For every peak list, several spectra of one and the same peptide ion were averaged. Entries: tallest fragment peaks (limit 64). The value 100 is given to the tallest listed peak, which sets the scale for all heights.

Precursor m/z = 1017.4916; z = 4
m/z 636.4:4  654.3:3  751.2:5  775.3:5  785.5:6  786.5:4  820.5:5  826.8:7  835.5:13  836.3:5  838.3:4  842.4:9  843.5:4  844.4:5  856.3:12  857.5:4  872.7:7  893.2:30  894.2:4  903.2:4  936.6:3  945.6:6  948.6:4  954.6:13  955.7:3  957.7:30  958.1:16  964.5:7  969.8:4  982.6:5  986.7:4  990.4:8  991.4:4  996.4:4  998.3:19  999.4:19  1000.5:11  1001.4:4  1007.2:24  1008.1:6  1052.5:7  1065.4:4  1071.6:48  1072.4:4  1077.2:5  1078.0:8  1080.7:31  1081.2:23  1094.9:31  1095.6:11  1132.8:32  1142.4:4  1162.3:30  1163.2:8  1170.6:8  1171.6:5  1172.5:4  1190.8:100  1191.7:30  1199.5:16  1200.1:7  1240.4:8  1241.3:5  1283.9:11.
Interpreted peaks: 842.4 is y7, 1007.2 is y17++, 1080.7 is y18++, 1162.3 is y19++, 1283.9 is y22++, 1094.9 is y29+++, 1132.8 is y30+++, 1199.5 is y32+++, 785.5 is b8, 954.6 is b19++, 1078.0 is b21++, 654.3 is b7-H2O, 856.3 is b9 or y22+++, 893.2 is y15++ or y23-H2O+++, 957.7 is y16++ or y8, 1071.6 is y28+++ or y18-H2O++, 1190.8 is y20++ or b23++, 786.5 is b8 M+1, 843.5 is y7 M+1
Likeliest peptide: SSPSLSILAGGQC[+57.0215]NESVGYFVEPC[+57.0215]IIESKDPQEPIMK 99%
Theoretical neutral mass: 4065.9374 Da
Order not shown by the fragments: S1-L5, S6-I7, A9-E15, S16-G18, E22-D30, P31-K37

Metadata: The material is from Rattus norvegicus. Ions fragmented via CID. Low-resolution MS/MS; allow 0.5 m/z on fragment masses.